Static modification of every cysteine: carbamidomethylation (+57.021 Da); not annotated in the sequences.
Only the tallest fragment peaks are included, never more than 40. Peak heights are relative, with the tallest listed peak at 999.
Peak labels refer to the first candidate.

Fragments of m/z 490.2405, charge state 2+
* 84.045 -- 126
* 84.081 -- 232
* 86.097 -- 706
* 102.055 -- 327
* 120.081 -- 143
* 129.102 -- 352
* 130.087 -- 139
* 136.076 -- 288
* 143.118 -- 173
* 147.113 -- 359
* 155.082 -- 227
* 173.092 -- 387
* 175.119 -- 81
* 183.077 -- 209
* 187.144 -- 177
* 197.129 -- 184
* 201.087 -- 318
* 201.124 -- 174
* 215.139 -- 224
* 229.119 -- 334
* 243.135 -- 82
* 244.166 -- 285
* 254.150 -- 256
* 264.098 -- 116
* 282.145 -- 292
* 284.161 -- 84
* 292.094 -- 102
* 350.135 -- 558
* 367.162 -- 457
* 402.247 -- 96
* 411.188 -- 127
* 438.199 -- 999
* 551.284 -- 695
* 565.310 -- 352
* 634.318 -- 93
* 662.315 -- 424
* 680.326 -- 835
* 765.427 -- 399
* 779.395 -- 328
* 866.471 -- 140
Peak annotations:
m/z 147.113: y1 +K
m/z 565.310: y5
m/z 680.326: y6 +N[Deamidated]
m/z 779.395: y7 +V
m/z 201.087: b2 +[Acetyl]-TG
m/z 129.102: y1-H2O
m/z 130.087: y1-NH3
m/z 201.124: y2-NH3
m/z 662.315: y6-H2O
m/z 183.077: b2-H2O
m/z 282.145: b3-H2O
m/z 173.092: a2
m/z 84.081: immonium K-NH3
m/z 86.097: immonium L/I
Candidates:
1. [Acetyl]-TGVN[Deamidated]SM[Oxidation]LAK, probability 99%
Mods: acetylation on the N-terminus, deamidation on N4 and oxidation on M6
Formula: C40H70N10O16S
Calculated mass: 978.4692 Da
Error: -2.8 ppm
Observed mass: 978.466 Da

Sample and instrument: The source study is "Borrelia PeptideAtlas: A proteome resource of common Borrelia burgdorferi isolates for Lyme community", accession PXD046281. Taxonomy: Borreliella burgdorferi. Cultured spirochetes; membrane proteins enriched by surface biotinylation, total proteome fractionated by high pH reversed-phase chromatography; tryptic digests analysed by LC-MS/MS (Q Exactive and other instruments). Conditions of this sample: run type: fraction series; strain: B31-5A4; extract: total proteome, high pH reversed-phase fractionation; fraction: fraction 12.